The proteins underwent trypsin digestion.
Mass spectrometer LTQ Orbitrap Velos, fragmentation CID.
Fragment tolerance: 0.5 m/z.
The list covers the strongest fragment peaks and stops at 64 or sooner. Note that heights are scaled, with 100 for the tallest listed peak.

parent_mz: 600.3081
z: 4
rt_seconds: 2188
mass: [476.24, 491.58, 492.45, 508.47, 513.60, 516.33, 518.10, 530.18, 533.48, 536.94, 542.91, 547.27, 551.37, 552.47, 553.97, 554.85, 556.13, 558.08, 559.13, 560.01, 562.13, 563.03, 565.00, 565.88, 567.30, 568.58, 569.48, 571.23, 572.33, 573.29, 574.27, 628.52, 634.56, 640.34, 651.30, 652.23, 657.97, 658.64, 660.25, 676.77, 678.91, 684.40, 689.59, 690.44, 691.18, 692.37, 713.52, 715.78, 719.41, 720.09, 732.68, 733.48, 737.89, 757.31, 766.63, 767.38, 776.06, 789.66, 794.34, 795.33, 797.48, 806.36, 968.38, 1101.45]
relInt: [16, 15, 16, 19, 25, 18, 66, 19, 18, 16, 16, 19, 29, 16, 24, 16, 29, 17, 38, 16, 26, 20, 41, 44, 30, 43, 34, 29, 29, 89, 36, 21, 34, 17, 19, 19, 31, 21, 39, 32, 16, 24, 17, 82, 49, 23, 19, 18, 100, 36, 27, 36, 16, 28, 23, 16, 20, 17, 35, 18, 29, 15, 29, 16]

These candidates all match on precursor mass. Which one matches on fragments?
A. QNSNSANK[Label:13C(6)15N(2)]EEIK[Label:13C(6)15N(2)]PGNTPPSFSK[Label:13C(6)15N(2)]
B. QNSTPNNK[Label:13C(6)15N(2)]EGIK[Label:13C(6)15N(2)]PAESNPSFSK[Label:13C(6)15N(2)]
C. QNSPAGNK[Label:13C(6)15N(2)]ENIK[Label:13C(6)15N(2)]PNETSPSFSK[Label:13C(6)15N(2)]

Chosen: C (QNSPAGNK[Label:13C(6)15N(2)]ENIK[Label:13C(6)15N(2)]PNETSPSFSK[Label:13C(6)15N(2)]). Matches (b and y ions) = 11 for A, 7 for B and 13 for C.

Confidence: 99%
Fragment annotation:
476.24,y4+
573.29,y5+
660.25,y6+
1101.45,y10+
797.48,y14++
634.56,y17+++
690.44,y19+++
651.30,b7-H2O+
574.27,y5+ M+1